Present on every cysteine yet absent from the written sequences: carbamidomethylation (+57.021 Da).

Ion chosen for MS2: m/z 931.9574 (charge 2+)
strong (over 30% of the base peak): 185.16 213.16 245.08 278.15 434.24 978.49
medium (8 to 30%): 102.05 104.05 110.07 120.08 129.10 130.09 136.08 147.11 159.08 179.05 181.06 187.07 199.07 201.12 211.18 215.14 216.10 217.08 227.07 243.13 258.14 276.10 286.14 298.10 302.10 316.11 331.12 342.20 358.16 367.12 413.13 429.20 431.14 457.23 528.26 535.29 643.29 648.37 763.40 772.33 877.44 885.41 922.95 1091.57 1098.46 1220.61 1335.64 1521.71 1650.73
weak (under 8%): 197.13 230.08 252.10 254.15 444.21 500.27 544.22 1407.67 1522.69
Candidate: VLEDADELTNDLTGVMK, probability 0.99
Formula: C78H131N19O31S
Calculated mass: 1861.8979 Da
Matched intensity: 83%
Cleavages seen: 14 of 16
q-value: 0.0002
Order not shown by the fragments: V1-L2, G14-V15
Ion assignments: 147.11 y1; 278.15 y2; 434.24 y4; 535.29 y5; 648.37 y6; 763.40 y7; 877.44 y8; 978.49 y9; 1091.57 y10; 1220.61 y11; 1335.64 y12; 1521.71 y14; 213.16 b2; 342.20 b3; 457.23 b4; 528.26 b5; 643.29 b6; 772.33 b7; 885.41 b8; 129.10 y1-H2O; 130.09 y1-NH3; 185.16 a2; 500.27 a5; 922.95 precursor-H2O 2+; 159.08 int(TG); 187.07 int(DA); 197.13 int(LT-H2O); 215.14 int(LT); 216.10 int(TN); 217.08 int(ED-CO); 227.07 int(ED-H2O); 230.08 int(ND); 243.13 int(LE); 245.08 int(ED); 258.14 int(TGV); 298.10 int(EDA-H2O); 302.10 int(DAD); 316.11 int(EDA); 331.12 int(TND); 358.16 int(LED); 429.20 int(LEDA); 431.14 int(EDAD); 444.21 int(LTND); 102.05 E immonium; 104.05 M immonium

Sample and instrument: The sample is from Brugia malayi. Digestion protease: trypsin. For these measurements the instrument was Q Exactive and fragmentation was done by HCD.